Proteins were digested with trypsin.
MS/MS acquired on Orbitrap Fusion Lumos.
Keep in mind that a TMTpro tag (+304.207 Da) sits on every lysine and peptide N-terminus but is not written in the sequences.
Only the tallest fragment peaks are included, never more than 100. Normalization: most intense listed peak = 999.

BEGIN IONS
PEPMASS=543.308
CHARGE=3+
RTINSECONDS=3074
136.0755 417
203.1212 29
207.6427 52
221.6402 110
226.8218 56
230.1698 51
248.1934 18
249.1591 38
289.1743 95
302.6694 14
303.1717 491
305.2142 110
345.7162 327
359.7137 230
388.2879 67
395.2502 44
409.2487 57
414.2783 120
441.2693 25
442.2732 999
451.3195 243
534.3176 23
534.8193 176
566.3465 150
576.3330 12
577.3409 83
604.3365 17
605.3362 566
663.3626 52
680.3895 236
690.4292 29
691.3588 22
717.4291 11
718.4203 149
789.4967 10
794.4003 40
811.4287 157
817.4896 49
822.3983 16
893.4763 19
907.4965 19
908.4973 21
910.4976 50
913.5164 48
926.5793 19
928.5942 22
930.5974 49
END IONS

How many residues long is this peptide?
The peptide has 8 residues.

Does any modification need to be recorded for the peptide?
None.

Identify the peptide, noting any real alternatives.
* HYIVMNDK	99%

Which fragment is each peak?
442.27: b1
605.34: b2
303.17: b2^2
136.08: immonium Y
451.32: y1
680.39: y3
359.71: b3^2
811.43: y4
566.35: y2
718.42: b3
414.28: a1
305.21: intact tag
221.64: b1^2
577.34: a2
409.25: b4^2
663.36: y3-17
910.50: y5
817.49: b4
794.40: y4-17
690.43: a3
893.48: y5-17
789.50: a4

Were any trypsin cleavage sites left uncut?
It has none.